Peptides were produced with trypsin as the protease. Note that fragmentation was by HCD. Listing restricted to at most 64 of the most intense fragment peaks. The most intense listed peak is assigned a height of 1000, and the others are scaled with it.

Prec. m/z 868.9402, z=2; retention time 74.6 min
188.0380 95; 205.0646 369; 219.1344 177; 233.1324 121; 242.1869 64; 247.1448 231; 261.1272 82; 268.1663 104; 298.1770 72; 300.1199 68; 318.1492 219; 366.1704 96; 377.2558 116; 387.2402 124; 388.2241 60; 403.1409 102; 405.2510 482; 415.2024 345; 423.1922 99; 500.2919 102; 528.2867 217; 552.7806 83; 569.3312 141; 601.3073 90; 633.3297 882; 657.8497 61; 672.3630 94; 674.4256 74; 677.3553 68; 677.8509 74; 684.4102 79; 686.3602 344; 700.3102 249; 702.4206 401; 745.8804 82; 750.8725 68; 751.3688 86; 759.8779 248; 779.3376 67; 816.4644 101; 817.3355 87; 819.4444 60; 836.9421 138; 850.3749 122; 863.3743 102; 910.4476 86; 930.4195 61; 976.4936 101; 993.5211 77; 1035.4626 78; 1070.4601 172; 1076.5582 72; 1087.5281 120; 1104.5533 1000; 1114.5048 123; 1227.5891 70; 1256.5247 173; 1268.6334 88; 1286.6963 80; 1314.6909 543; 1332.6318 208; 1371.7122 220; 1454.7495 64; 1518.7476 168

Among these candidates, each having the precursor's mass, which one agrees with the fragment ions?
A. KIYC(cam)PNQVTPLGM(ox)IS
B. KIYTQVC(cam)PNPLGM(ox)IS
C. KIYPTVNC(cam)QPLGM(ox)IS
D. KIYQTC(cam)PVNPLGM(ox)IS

Choose C, KIYPTVNC(cam)QPLGM(ox)IS.

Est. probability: 0.99
Fragment assignments: 219.1344 y2, 366.1704 y3, 423.1922 y4, 633.3297 y6, 1035.4626 y9, 1332.6318 y12, 242.1869 b2, 405.2510 b3, 702.4206 b6, 816.4644 b7, 976.4936 b8, 1104.5533 b9, 552.7806 b9++, 601.3073 b10++, 1314.6909 b11, 657.8497 b11++, 1371.7122 b12, 686.3602 b12++, 1518.7476 b13, 759.8779 b13++, 569.3312 y6-CH4SO, 1268.6334 y12-CH4SO, 387.2402 b3-H2O, 388.2241 b3-NH3, 684.4102 b6-H2O, 1087.5281 b9-NH3, 677.3553 b12-H2O++, 677.8509 b12-NH3++, 1454.7495 b13-CH4SO, 750.8725 b13-H2O++, 751.3688 b13-NH3++, 377.2558 a3, 674.4256 a6, 1076.5582 a9, 1286.6963 a11, 836.9421 p-CH4SO++, 205.0646 internal-GM(ox), 233.1324 internal-M(ox)I-CO, 261.1272 internal-M(ox)I, 268.1663 internal-PLG, 298.1770 internal-PTV, 318.1492 internal-LGM(ox), 403.1409 internal-NC(cam)Q, 415.2024 internal-PLGM(ox), 528.2867 internal-PLGM(ox)I, 700.3102 internal-PTVNC(cam)Q